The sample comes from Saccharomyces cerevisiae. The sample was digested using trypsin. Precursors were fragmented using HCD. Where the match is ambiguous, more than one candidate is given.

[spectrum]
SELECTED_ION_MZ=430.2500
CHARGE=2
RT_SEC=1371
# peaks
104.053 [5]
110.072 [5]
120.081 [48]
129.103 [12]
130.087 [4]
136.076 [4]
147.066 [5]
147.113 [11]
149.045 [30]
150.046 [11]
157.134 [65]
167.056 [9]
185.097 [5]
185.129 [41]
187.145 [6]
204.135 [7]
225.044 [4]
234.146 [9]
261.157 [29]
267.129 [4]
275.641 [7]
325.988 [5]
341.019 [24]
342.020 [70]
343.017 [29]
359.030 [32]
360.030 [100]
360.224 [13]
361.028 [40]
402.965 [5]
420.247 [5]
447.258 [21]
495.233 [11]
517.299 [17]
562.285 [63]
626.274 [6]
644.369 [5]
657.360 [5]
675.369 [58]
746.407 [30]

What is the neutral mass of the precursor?
858.485 Da = 2 × (m/z − 1.00728).

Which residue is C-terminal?
K, that is, lysine.

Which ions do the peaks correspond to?
129.103 y1-H2O, 130.087 y1-NH3, 147.113 y1, 157.134 a2, 185.129 b2, 204.135 y2, 261.157 y3, 360.224 y4, 447.258 y5, 562.285 y6, 657.360 y7-H2O, 675.369 y7, 746.407 y8

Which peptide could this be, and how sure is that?
* LALN[Deamidated]SVGGK (almost certain)

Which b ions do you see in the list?
b2.

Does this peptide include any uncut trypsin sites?
Missed cleavages: none.

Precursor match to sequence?
The mass error is +5.1 ppm, as the calculated m/z is 430.2478.

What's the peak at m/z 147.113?
The m/z 147.113 peak is y1, meaning the last residue (K), charge 1+.